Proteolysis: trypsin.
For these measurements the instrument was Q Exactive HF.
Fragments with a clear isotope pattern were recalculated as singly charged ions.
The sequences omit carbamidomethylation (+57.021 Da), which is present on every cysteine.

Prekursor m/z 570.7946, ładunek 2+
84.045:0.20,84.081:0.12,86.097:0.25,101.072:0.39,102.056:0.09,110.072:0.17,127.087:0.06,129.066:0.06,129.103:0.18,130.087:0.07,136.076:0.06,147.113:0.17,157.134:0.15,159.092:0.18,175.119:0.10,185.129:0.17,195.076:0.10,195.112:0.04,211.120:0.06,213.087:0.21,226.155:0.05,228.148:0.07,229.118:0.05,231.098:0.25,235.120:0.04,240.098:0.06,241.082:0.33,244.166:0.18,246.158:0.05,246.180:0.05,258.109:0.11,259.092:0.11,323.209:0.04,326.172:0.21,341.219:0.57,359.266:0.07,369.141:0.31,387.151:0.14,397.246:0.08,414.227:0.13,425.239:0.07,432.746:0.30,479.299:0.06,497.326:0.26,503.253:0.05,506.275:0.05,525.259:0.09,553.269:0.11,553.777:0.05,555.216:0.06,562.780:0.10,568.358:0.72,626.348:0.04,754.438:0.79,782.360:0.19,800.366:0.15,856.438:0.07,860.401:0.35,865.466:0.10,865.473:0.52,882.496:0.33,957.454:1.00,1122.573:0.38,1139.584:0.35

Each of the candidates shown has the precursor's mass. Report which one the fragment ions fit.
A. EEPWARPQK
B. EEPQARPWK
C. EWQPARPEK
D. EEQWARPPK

Choose D, EEQWARPPK. Count the b and y ions that match: 4 for A, 4 for B, 2 for C and 11 for D.

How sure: secure, 99%
Assigned peaks: 754.438 y6, 568.358 y5, 341.219 y3, 101.072 imm. Q, 241.082 b2-H2O, 882.496 y7, 369.141 b3-H2O, 497.326 y4, 231.098 a2, 84.045 imm. E-H2O, 782.360 b6-H2O, 244.166 y2, 159.092 imm. W, 129.103 y1-H2O, 147.113 y1, 800.366 b6, 387.151 b3, 414.227 int. WAR, 84.081 imm. K-NH3, 259.092 b2, 258.109 int. EQ, 865.466 y7-NH3, 102.056 a1, 228.148 int. AR, 130.087 y1-NH3, 555.216 b4-H2O, 240.098 int. EQ-H2O, 506.275 y8²⁺, 226.155 y2-H2O, 323.209 y3-H2O, 195.112 int. PP